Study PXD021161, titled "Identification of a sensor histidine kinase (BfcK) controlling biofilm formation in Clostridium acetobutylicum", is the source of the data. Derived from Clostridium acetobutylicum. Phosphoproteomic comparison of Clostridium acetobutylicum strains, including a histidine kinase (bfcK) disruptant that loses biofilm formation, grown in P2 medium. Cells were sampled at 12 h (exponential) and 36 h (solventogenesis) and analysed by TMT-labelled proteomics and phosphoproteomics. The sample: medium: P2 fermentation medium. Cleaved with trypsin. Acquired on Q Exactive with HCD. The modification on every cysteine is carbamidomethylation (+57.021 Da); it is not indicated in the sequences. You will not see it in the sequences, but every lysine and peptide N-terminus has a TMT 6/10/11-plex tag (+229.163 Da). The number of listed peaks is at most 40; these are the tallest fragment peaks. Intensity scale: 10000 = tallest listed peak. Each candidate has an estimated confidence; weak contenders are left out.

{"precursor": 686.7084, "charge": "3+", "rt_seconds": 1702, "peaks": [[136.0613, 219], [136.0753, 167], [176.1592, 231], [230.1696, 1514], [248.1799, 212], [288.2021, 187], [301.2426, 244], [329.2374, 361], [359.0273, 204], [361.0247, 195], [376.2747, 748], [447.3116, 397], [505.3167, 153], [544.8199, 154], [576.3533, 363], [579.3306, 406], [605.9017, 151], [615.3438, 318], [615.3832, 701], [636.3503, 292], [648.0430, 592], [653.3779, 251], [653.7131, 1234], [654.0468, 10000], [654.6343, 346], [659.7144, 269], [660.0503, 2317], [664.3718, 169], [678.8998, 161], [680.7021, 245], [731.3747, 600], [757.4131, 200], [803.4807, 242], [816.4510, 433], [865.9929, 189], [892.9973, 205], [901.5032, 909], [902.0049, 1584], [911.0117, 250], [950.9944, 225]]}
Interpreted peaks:
376.2747  y(1)
447.3116  y(2)
576.3533  y(3)
803.4807  y(5)
664.3718  y(7)(2+)
329.2374  b(1)
731.3747  b(5)
544.8199  b(6)(2+)
615.3832  y(7)-H3PO4(2+)
816.4510  y(11)-H3PO4(2+)
579.3306  b(7)-H3PO4(2+)
636.3503  b(8)-H3PO4(2+)
757.4131  b(10)-H3PO4(2+)
301.2426  a(1)
654.0468  precursor-H3PO4(3+)
680.7021  precursor-H2O(3+)
230.1696  intact tag
Proposed peptide: VSAEDKS[Phospho]NIEAK (99%)
Modified residues: phosphorylation on S7
Calculated mass: 2057.1014 Da
Precursor mass error: +0.9 ppm
Intensity explained: 62%
Source protein: Chaperone protein DnaK (dnaK, P30721)
Position in protein: 529-540
Protein's organism: Clostridium acetobutylicum
Order not fixed by the main ion series: S2-D5, N8-I9